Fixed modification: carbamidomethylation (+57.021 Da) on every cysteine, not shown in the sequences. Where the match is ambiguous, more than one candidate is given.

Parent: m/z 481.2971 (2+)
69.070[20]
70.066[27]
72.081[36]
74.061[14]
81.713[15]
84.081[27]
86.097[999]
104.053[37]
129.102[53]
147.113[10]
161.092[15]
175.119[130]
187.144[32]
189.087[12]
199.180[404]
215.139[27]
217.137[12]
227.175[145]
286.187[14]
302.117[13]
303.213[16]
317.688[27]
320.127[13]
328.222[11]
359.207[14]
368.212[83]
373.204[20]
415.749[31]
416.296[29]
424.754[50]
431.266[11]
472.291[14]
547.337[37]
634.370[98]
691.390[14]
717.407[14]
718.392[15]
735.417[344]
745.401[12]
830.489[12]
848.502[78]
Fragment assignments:
- 175.119: y1 +R
- 303.213: y2 +K
- 416.296: y3 +L
- 547.337: y4 +M
- 634.370: y5 +S
- 317.688: y5²⁺
- 735.417: y6 +T
- 368.212: y6²⁺
- 848.502: y7 +L
- 424.754: y7²⁺
- 227.175: b2 +IL
- 328.222: b3 +T
- 286.187: y2-NH3
- 717.407: y6-H2O
- 718.392: y6-NH3
- 359.207: y6-H2O²⁺
- 830.489: y7-H2O
- 415.749: y7-H2O²⁺
- 199.180: a2
- 472.291: precursor-H2O²⁺
- 161.092: internal-TS-CO
- 187.144: internal-LT-CO
- 189.087: internal-TS
- 215.139: internal-LT
- 302.117: internal-TSM-H2O
- 320.127: internal-TSM
- 74.061: Imm-T
- 84.081: Imm-K-NH3
- 86.097: Imm-L/I
- 104.053: Imm-M
Call: ILTSMLKR (99%)
Modified residues: none
Molecular formula: C42H80N12O11S
Theoretical neutral mass: 960.5790 Da
Explained intensity: 92%
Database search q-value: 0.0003
Observed mass: 960.580 Da

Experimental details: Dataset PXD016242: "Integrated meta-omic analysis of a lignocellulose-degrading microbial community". Conditions of this sample: organism: SEM1b microbial consortium (Ruminiclostridium thermocellum, Coprothermobacter proteolyticus, Methanothermobacter thermautotrophicus and others); material: cells from culture; medium: spruce cellulose medium; time: 13 h. Enzyme: trypsin. Peptides were fragmented with HCD and the spectra were recorded on Q Exactive.